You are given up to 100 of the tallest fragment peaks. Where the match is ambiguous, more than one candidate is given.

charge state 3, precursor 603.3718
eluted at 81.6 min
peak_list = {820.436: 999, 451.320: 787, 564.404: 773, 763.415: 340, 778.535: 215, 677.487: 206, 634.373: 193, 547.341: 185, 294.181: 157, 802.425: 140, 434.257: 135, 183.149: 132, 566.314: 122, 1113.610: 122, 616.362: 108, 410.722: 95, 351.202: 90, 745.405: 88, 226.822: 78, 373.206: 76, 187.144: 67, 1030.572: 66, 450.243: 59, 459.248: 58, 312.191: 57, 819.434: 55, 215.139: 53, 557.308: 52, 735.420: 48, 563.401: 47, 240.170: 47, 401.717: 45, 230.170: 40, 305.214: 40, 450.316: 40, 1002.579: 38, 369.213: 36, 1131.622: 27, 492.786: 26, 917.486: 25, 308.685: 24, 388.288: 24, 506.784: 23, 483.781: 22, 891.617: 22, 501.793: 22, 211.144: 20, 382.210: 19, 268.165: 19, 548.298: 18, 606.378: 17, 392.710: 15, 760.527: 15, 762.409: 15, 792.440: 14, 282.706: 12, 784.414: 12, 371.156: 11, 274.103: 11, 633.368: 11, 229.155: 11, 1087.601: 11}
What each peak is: 183.15 -> internal PI-CO; 187.14 -> internal IT-CO; 211.14 -> internal PI; 215.14 -> internal IT; 268.17 -> internal GPI; 274.10 -> internal SEG; 282.71 -> y2++; 294.18 -> internal PIT-H2O; 305.21 -> whole tag; 312.19 -> internal PIT; 369.21 -> internal GPIT; 371.16 -> internal SEGP; 434.26 -> b1; 451.32 -> y1; 547.34 -> b2; 564.40 -> y2; 606.38 -> a3; 616.36 -> b3-H2O; 634.37 -> b3; 677.49 -> y3; 735.42 -> a4; 745.41 -> b4-H2O; 760.53 -> y4-H2O; 763.42 -> b4; 778.54 -> y4; 792.44 -> a5; 802.43 -> b5-H2O; 820.44 -> b5; 891.62 -> y5; 917.49 -> b6; 1002.58 -> a7; 1030.57 -> b7; 1113.61 -> b8-H2O; 1131.62 -> b8
Top candidate: (tmtpro)-ELSEGPITLIK(tmtpro) [near certain]
Modified residues: a TMTpro tag on the N-terminus and a TMTpro tag on K11 | Formula: C70[13C]14H144N14[15N]4O24 | Precursor error: -0.9 ppm | Bond coverage: 10 of 10 | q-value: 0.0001 | Protein match: Beta sliding clamp (dnaN, Q6MRS0) | Residues: 80-90 | Neutral mass: 1807.094 Da

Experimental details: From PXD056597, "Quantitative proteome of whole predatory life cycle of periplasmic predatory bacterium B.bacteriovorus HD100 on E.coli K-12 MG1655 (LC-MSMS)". Sample origin: Bdellovibrio bacteriovorus HD100. Sample conditions: strain: HD100 and K-12 MG1655; material: cell pellet; genotype: wild type; medium: Ca/HEPES buffer. Proteins were cut into peptides with trypsin. MS instrument: Orbitrap Fusion Lumos.